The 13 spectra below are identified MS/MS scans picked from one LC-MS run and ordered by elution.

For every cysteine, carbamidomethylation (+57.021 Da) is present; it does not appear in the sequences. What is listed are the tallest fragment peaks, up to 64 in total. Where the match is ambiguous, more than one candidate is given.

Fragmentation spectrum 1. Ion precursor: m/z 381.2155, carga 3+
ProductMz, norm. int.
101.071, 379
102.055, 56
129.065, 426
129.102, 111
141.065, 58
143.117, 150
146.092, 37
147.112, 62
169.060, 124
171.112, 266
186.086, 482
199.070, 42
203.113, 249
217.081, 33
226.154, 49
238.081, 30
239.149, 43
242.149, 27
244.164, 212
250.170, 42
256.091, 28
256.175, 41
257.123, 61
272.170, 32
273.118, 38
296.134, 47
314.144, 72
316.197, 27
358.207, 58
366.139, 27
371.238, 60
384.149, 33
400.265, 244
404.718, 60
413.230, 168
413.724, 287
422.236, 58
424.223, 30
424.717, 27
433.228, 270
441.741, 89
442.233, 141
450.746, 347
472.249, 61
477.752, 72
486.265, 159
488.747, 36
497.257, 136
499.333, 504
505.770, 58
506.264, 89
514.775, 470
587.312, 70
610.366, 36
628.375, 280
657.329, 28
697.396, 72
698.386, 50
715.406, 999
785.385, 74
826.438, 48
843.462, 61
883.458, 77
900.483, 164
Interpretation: IGAGQSEVRPK 0.99
Ions assigned: imm. Q at 101.071, imm. E at 102.055, int(GA) at 129.065, y1-H2O at 129.102, a2 at 143.117, y1 at 147.112, b2 at 171.112, int(GQ) at 186.086, int(SE-H2O) at 199.070, int(SE) at 217.081, y2-H2O at 226.154, b3 at 242.149, y2 at 244.164, y4²⁺ at 250.170, int(VR) at 256.175, int(AGQ) at 257.123, int(GQS) at 273.118, int(GAGQ) at 314.144, y6²⁺ at 358.207, y3 at 400.265, y7-H2O²⁺ at 413.230, y7-NH3²⁺ at 413.724, y7²⁺ at 422.236, y8-H2O²⁺ at 441.741, y8-NH3²⁺ at 442.233, y8²⁺ at 450.746, int(SEVR) at 472.249, y9-NH3²⁺ at 477.752, y9²⁺ at 486.265, y4 at 499.333, y10-H2O²⁺ at 505.770, y10-NH3²⁺ at 506.264, y10²⁺ at 514.775, y5-H2O at 610.366, y5 at 628.375, y6-H2O at 697.396, y6-NH3 at 698.386, y6 at 715.406, y7-NH3 at 826.438, y7 at 843.462, y8-NH3 at 883.458, y8 at 900.483

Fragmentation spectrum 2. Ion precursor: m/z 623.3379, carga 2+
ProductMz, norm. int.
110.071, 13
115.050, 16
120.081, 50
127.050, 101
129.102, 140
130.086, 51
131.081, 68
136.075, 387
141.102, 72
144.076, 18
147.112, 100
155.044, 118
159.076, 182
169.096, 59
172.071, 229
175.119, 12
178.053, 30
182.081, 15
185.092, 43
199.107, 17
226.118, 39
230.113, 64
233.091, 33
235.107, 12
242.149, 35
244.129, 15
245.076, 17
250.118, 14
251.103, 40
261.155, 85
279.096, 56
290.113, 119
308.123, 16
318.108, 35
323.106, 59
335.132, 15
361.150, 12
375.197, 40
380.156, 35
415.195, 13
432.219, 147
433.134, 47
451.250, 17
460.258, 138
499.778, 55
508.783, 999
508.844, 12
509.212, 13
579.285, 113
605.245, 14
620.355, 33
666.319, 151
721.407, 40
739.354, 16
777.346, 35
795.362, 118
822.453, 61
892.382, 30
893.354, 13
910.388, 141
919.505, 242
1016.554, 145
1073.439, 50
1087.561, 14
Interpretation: SAAPPTTATTSLK 0.99
Ions assigned: y1-H2O at 129.102, y1-NH3 at 130.086, a2 at 131.081, int(AP-CO) at 141.102, y1 at 147.112, b2 at 159.076, int(AP) at 169.096, int(PT) at 199.107, b3 at 230.113, y9-H2O²⁺ at 451.250, y9²⁺ at 460.258, y10-H2O²⁺ at 499.778, y10²⁺ at 508.783, y6 at 620.355, y7 at 721.407, y8 at 822.453, y9 at 919.505, y10 at 1016.554
Probable second peptide in the scan: GNYDESFGNNK (2+, m/z 622.76): b2 at 172.071, y2 at 261.155, b3 at 335.132, y3 at 375.197, y4 at 432.219, y5 at 579.285, y6 at 666.319, y7 at 795.362, y8 at 910.388

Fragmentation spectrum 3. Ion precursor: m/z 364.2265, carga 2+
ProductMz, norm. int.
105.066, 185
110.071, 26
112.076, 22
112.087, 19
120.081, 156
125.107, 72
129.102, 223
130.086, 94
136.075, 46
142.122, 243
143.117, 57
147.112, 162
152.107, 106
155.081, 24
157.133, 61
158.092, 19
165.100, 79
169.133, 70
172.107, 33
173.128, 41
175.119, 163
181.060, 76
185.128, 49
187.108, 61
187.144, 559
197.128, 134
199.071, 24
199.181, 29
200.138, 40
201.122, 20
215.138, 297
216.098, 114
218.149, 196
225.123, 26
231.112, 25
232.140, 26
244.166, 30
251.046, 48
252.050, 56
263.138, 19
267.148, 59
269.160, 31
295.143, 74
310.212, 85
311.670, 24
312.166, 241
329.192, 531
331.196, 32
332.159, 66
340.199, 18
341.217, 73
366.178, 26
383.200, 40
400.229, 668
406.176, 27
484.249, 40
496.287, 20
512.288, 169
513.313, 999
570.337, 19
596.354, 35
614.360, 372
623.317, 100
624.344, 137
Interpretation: LTIAPGR 0.99
Ions assigned: imm. R-NH3 at 112.087, int(PG) at 155.081, int(IA-CO) at 157.133, y1-NH3 at 158.092, y1 at 175.119, int(IA) at 185.128, a2 at 187.144, b2-H2O at 197.128, b2 at 215.138, y2 at 232.140, b3-H2O at 310.212, y3-NH3 at 312.166, y3 at 329.192, y4-NH3 at 383.200, y4 at 400.229, y5-NH3 at 496.287, y5 at 513.313, y6-H2O at 596.354, y6 at 614.360

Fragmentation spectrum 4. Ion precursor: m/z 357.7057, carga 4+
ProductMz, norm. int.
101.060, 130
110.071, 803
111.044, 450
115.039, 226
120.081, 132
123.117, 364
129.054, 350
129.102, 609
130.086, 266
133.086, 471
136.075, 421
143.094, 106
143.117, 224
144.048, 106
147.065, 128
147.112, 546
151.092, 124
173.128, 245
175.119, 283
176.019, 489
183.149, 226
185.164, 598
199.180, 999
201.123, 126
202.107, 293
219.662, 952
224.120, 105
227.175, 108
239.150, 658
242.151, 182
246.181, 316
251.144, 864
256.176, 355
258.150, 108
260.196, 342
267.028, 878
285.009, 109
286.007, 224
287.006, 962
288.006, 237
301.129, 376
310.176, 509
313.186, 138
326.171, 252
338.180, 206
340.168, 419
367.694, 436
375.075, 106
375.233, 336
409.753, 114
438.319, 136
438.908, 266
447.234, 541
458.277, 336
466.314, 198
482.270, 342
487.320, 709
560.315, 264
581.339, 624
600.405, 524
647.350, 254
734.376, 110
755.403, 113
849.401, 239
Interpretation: LVRPLDSSLHYK 0.99
Ions assigned: imm. H at 110.071, y1-H2O at 129.102, y1-NH3 at 130.086, imm. Y at 136.075, y1 at 147.112, a2 at 185.164, y3²⁺ at 224.120, y2 at 310.176, int(PLD) at 326.171, int(SLH) at 338.180, y6²⁺ at 367.694, a4 at 438.319, y11³⁺ at 438.908, y3 at 447.234, b4 at 466.314, int(RPLD) at 482.270, y4 at 560.315, y5 at 647.350, y6 at 734.376, y7 at 849.401

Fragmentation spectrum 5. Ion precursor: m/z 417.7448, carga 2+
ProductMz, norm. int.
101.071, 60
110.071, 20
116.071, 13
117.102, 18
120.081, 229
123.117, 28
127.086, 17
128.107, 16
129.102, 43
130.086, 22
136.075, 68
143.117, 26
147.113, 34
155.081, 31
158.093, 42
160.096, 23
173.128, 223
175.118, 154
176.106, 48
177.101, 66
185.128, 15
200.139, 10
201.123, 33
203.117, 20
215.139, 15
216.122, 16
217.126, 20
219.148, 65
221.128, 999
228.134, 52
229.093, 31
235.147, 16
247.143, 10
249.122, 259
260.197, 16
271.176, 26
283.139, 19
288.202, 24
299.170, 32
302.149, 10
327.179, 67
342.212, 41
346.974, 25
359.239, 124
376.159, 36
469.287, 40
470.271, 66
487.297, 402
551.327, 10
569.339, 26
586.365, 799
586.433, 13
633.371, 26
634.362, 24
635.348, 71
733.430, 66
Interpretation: TFVQALR 0.99
Ions assigned: imm. Q at 101.071, imm. F at 120.081, y1-NH3 at 158.093, y1 at 175.118, int(AL) at 185.128, int(VQ-CO) at 200.139, int(FV-CO) at 219.148, a2 at 221.128, int(VQ) at 228.134, int(FV) at 247.143, b2 at 249.122, y2-NH3 at 271.176, y2 at 288.202, int(VQA) at 299.170, y3-NH3 at 342.212, y3 at 359.239, y4-H2O at 469.287, y4-NH3 at 470.271, y4 at 487.297, y5-NH3 at 569.339, y5 at 586.365, y6 at 733.430

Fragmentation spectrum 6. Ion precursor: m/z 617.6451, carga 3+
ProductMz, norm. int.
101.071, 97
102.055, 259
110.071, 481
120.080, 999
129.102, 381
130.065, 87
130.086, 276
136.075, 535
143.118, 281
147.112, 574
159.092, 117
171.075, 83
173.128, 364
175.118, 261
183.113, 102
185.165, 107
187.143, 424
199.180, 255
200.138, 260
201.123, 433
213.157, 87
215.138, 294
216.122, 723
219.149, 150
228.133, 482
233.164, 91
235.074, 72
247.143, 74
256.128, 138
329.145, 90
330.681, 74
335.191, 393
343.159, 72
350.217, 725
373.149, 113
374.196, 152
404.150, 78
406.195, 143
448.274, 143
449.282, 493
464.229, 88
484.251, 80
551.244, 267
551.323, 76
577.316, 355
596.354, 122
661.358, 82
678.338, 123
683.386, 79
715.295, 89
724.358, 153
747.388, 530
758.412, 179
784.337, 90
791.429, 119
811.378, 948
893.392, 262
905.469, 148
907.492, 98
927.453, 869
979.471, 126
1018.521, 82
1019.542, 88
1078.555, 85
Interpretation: VIHVFSEDISM[Oxidation]ELSTK 0.99
Ions assigned: imm. E at 102.055, imm. H at 110.071, imm. F at 120.080, y1-H2O at 129.102, y1-NH3 at 130.086, y1 at 147.112, y3-H2O²⁺ at 159.092, int(IS-CO) at 173.128, int(IS-H2O) at 183.113, a2 at 185.165, int(IS) at 201.123, b2 at 213.157, int(VF-CO) at 219.149, int(SM[Oxidation]) at 235.074, int(VF) at 247.143, y3 at 335.191, b3 at 350.217, y7-CH4SO²⁺ at 374.196, y7²⁺ at 406.195, y4 at 448.274, b4 at 449.282, b8²⁺ at 464.229, y5 at 577.316, b5 at 596.354, b6 at 683.386, y6 at 724.358, y7-CH4SO at 747.388, y7 at 811.378, b8 at 927.453

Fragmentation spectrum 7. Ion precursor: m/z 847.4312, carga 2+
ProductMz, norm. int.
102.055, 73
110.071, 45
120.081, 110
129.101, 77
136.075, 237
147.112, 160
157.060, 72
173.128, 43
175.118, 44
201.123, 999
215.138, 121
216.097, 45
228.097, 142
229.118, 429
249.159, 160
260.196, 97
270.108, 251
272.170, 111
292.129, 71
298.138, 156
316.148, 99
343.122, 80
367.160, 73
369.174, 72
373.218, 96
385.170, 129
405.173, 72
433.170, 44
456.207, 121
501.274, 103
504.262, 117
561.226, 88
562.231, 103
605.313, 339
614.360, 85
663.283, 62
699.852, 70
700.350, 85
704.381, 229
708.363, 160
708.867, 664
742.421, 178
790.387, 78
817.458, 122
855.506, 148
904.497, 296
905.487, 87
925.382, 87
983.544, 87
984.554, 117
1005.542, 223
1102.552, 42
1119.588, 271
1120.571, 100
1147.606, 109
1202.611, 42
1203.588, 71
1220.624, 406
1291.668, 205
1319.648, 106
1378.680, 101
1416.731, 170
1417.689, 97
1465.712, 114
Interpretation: DISSATNTSLVTDELK 0.99
Ions assigned: imm. E at 102.055, y1-H2O at 129.101, y1 at 147.112, a2 at 201.123, int(TN) at 216.097, b2 at 229.118, y2 at 260.196, b3-H2O at 298.138, b3 at 316.148, b4-H2O at 385.170, b5-H2O at 456.207, y4 at 504.262, y5 at 605.313, y6 at 704.381, y7 at 817.458, y8 at 904.497, y9 at 1005.542, y10-NH3 at 1102.552, y10 at 1119.588, y11-H2O at 1202.611, y11-NH3 at 1203.588, y11 at 1220.624, y12 at 1291.668, y13 at 1378.680, y14 at 1465.712
Probable second peptide in the scan: IYPGDYQIQIQTPR (2+, m/z 846.44): y1 at 175.118, y2 at 272.170, y3 at 373.218, y4 at 501.274, y5 at 614.360, y6 at 742.421, y7 at 855.506, b11 at 1319.648

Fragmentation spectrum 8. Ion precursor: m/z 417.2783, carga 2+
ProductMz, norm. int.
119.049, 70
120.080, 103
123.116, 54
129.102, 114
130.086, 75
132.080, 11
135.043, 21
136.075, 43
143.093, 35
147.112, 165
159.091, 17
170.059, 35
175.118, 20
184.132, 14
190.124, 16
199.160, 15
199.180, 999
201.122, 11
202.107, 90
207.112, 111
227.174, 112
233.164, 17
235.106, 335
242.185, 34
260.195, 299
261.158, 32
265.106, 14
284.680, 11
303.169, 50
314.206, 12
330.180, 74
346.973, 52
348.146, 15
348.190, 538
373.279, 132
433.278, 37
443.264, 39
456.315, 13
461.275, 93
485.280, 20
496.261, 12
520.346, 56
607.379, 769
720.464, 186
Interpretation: LISFLLK 0.99
Ions assigned: imm. F at 120.080, y1-H2O at 129.102, y1-NH3 at 130.086, y1 at 147.112, a2 at 199.180, int(IS) at 201.122, int(SF-CO) at 207.112, b2 at 227.174, int(FL-CO) at 233.164, int(SF) at 235.106, y2-H2O at 242.185, y2 at 260.195, int(FL) at 261.158, b3 at 314.206, int(ISF-H2O) at 330.180, int(ISF) at 348.190, y3 at 373.279, a4 at 433.278, b4-H2O at 443.264, b4 at 461.275, y4 at 520.346, y5 at 607.379, y6 at 720.464

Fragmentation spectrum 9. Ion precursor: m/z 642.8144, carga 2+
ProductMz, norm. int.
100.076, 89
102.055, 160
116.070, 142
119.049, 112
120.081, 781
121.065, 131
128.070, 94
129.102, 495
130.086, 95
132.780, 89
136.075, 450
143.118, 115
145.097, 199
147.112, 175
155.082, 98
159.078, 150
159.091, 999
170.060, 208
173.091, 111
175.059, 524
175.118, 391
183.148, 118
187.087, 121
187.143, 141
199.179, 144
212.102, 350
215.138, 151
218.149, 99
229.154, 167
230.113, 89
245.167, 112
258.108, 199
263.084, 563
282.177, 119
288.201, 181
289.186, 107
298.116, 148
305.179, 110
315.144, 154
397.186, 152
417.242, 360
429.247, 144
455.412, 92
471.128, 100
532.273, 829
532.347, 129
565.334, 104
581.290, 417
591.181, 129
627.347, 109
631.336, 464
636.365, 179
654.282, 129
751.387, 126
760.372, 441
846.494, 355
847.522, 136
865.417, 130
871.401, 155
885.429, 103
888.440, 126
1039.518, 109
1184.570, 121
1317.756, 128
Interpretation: [Gln->pyro-Glu]-QVWQEVDELR 0.99
Ions assigned: imm. E at 102.055, imm. W at 159.091, y1 at 175.118, y2 at 288.201, b3 at 397.186, y3 at 417.242, y4 at 532.273, y5 at 631.336, b5 at 654.282, y6 at 760.372, y7-NH3 at 871.401, y7 at 888.440

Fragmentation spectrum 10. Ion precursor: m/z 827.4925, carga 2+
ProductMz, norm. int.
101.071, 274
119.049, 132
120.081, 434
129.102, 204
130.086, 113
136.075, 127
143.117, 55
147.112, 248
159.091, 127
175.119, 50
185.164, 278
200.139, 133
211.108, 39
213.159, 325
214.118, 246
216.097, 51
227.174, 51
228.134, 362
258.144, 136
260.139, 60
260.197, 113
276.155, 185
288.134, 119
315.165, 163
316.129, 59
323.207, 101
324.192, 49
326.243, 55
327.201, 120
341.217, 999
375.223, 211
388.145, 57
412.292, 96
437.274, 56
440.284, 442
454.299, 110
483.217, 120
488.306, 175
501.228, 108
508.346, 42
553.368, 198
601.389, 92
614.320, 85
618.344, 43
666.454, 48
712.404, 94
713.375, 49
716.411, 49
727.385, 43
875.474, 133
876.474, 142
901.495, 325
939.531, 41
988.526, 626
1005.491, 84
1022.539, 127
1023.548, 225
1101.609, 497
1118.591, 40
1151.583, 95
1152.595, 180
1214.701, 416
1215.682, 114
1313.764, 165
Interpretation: IVQVLLSGQDILVEK 0.99
Ions assigned: imm. Q at 101.071, y1-H2O at 129.102, y1-NH3 at 130.086, y1 at 147.112, a2 at 185.164, int(VQ-CO) at 200.139, b2 at 213.159, int(LL) at 227.174, int(VQ) at 228.134, y2-H2O at 258.144, y2 at 276.155, b3-H2O at 323.207, b3-NH3 at 324.192, int(VLL) at 326.243, int(VQV) at 327.201, b3 at 341.217, y3 at 375.223, int(SGQD) at 388.145, a4 at 412.292, b4 at 440.284, int(QVLL) at 454.299, y4 at 488.306, b5 at 553.368, y5 at 601.389, b6 at 666.454, y13-H2O²⁺ at 712.404, y6 at 716.411, y8 at 901.495, y9 at 988.526, y10 at 1101.609, y11 at 1214.701, y12 at 1313.764

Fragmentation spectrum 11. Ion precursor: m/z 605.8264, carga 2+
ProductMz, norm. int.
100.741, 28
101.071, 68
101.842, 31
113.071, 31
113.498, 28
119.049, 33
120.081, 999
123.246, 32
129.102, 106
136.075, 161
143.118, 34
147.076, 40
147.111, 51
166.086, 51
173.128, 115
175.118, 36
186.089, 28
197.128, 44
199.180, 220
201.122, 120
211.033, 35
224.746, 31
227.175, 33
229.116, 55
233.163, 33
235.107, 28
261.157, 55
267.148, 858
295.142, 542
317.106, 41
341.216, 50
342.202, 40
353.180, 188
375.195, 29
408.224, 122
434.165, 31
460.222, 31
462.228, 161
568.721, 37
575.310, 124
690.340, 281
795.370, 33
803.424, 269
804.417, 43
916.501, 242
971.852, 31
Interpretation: FFLIDLSNNK 0.99
Ions assigned: imm. F at 120.081, y1-H2O at 129.102, y1 at 147.111, int(LS-CO) at 173.128, int(LI-CO) at 199.180, int(LS) at 201.122, int(LI) at 227.175, int(ID) at 229.116, y2 at 261.157, a2 at 267.148, b2 at 295.142, int(LID) at 342.202, y3 at 375.195, b3 at 408.224, y4 at 462.228, y5 at 575.310, y6 at 690.340, y7 at 803.424, y8 at 916.501

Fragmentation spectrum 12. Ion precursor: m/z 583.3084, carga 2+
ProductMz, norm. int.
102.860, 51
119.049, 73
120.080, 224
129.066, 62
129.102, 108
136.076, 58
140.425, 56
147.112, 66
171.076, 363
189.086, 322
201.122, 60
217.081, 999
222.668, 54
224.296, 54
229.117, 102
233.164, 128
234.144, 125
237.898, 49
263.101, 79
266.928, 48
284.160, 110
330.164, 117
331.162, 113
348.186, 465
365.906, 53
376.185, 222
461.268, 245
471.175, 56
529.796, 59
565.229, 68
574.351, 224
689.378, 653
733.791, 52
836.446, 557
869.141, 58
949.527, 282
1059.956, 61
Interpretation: TDLFDLLNSK 0.99
Ions assigned: imm. F at 120.080, y1-H2O at 129.102, y1 at 147.112, a2 at 189.086, int(DL-CO) at 201.122, b2 at 217.081, int(DL) at 229.117, y2 at 234.144, int(FD) at 263.101, b3 at 330.164, y3-NH3 at 331.162, y3 at 348.186, int(DLF) at 376.185, y4 at 461.268, y5 at 574.351, y6 at 689.378, y7 at 836.446, y8 at 949.527

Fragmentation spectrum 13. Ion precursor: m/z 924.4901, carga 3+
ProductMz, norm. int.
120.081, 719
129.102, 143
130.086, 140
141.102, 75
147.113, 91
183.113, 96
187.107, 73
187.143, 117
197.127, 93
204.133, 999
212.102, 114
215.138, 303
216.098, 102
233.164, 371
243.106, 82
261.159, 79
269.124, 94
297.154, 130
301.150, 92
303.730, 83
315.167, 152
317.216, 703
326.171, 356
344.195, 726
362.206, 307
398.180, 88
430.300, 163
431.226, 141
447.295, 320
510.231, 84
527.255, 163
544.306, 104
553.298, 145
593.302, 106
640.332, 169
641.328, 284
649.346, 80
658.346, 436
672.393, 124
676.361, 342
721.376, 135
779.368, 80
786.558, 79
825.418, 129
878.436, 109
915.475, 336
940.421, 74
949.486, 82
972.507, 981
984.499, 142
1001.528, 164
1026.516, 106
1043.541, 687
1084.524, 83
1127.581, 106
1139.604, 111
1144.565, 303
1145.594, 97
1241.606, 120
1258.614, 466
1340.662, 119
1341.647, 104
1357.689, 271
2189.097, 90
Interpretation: LTFISNPIDINSVVNTAGNENQILGK 0.99
Ions assigned: imm. F at 120.081, y1-H2O at 129.102, y1-NH3 at 130.086, y1 at 147.113, y2-NH3 at 187.107, a2 at 187.143, b2-H2O at 197.127, y2 at 204.133, int(NP) at 212.102, b2 at 215.138, int(NT) at 216.098, int(FI-CO) at 233.164, int(NQ) at 243.106, int(FI) at 261.159, int(ISN-H2O) at 297.154, int(NSV) at 301.150, int(ISN) at 315.167, y3 at 317.216, int(PID) at 326.171, b3-H2O at 344.195, b3 at 362.206, y4 at 430.300, b5-H2O at 544.306, int(PIDIN) at 553.298, b6-H2O at 658.346, y6 at 672.393, b6 at 676.361, y8 at 915.475, y9 at 972.507, b9-NH3 at 984.499, b9 at 1001.528, y10-NH3 at 1026.516, y10 at 1043.541, y11-NH3 at 1127.581, y12-NH3 at 1241.606, y12 at 1258.614, y13-NH3 at 1340.662, y13 at 1357.689

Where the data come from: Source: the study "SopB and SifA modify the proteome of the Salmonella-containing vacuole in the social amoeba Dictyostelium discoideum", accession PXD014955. Species in the dataset: Dictyostelium discoideum and Salmonella enterica subsp. enterica serovar Typhimurium str. 14028S. Experimental condition: fraction: gel slice 2. The proteins had been digested by trypsin. How were the spectra acquired? On Q Exactive, using HCD.